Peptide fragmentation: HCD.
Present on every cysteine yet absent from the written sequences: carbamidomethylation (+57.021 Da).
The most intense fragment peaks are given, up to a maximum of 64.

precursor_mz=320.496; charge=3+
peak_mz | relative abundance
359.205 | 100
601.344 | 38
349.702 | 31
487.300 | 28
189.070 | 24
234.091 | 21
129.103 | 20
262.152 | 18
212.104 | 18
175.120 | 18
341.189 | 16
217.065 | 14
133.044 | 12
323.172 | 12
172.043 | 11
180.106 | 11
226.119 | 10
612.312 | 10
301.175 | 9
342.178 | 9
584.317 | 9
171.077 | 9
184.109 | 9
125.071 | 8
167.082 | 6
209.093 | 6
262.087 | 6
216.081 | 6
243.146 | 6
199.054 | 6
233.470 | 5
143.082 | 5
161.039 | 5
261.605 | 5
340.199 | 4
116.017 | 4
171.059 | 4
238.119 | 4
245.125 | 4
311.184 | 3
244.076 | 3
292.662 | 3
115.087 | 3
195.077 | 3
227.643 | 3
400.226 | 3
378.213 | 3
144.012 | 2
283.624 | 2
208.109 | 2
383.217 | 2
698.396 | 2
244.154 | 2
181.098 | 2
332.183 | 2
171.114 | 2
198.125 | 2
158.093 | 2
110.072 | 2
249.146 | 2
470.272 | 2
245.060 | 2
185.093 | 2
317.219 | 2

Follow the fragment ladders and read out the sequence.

Neutral precursor mass: 958.466 Da, from m/z 320.496 at charge 3+.

Take water plus a proton (19.018) as the start and read the y series from the C-terminus:
y1 175.120: +156.102 = R
y2 262.152: +87.032 = S
y3 359.205: +97.053 = P
y4 487.300: +128.095 = K
y5 601.344: +114.044 = N
y6 698.396: +97.052 = P
MH+ exceeds the last y ion by 261.08, corresponding to maybe C(+57.02) + T, or M(+15.99) + N; order not shown

So far the sequence reads <gap 261.08>PNKPSR, with masses in place of the unread parts.

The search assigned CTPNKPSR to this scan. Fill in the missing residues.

261.08 Da is C(cam)T, whose residues add up to 261.078.
The whole peptide comes to 958.465 Da, against 958.466 measured.

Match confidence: 99%
Identified fragments: 133.044 -> a1; 158.093 -> y1-NH3; 167.082 -> internal PS-H2O; 175.120 -> y1; 180.106 -> y3++; 184.109 -> internal PN-CO; 185.093 -> internal PS; 212.104 -> internal PN; 233.470 -> y6+++; 234.091 -> a2; 243.146 -> internal NK; 244.076 -> b2-H2O; 244.154 -> y4++; 245.125 -> y2-NH3; 262.087 -> b2; 262.152 -> y2; 292.662 -> y5-NH3++; 301.175 -> y5++; 340.199 -> internal PNK; 342.178 -> y3-NH3; 349.702 -> y6++; 359.205 -> y3; 400.226 -> y7++; 470.272 -> y4-NH3; 487.300 -> y4; 584.317 -> y5-NH3; 601.344 -> y5; 698.396 -> y6